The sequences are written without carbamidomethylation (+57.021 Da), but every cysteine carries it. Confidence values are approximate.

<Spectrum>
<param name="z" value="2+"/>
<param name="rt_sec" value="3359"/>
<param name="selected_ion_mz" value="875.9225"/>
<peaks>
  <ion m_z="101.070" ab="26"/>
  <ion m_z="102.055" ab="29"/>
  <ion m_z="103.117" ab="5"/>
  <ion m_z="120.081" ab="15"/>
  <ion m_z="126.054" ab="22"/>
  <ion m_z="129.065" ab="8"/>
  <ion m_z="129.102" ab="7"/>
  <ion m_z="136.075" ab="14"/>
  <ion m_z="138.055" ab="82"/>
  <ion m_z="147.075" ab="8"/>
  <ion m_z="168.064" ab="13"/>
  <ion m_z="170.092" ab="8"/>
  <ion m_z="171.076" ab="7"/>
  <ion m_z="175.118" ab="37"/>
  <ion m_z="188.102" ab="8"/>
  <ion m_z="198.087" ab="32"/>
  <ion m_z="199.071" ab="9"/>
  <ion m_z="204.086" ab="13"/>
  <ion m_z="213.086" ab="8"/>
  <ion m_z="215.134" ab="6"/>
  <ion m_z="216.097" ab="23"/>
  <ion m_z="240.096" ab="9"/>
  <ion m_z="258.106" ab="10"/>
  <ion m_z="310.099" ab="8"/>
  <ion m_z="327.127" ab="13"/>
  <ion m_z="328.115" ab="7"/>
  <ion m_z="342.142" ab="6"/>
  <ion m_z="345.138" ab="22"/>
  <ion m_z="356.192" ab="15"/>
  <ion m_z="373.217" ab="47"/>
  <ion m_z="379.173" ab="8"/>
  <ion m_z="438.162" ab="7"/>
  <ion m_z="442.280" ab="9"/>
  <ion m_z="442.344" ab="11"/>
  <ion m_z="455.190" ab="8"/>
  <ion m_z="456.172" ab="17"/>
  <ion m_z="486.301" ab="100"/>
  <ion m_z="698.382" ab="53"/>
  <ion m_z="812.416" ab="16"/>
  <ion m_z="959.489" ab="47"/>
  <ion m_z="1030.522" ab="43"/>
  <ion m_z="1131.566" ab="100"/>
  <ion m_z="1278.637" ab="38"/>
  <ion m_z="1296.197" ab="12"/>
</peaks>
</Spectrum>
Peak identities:
* 175.12 = y1 +R
* 373.22 = y3 +PT
* 486.30 = y4 +L
* 698.38 = y6 +PD
* 812.42 = y7 +N
* 959.49 = y8 +F
* 1030.52 = y9 +A
* 1131.57 = y10 +T
* 1278.64 = y11 +F
* 216.10 = b2 +QS
* 345.14 = b3 +E
* 356.19 = y3-NH3
* 198.09 = b2-H2O
* 199.07 = b2-NH3
* 327.13 = b3-H2O
* 328.12 = b3-NH3
* 455.19 = b4-H2O
* 456.17 = b4-NH3
* 101.07 = a1
* 188.10 = a2
* 213.09 = int. PD
* 240.10 = int. EQ-H2O
* 258.11 = int. EQ
* 102.06 = immonium E
* 120.08 = immonium F
Interpretation: QSEQFTAFNPDLPTR (prob. 0.99)
Mods: none
Calculated mass: 1749.8322 Da
Error: -1.0 ppm
Bond coverage: 11 of 14
Source protein: peptidoglycan glycosyltransferase (HMPREF9195_01813, A0AA87TED0)
Precursor neutral mass: 1749.830 Da
Residues the ladder does not order: Q1-S2, P10-D11, P13-T14

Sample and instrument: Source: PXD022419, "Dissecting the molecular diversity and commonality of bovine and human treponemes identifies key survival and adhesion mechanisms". Recorded for this sample: material: cell pellet. Protease used: trypsin. Instrument used: Q Exactive.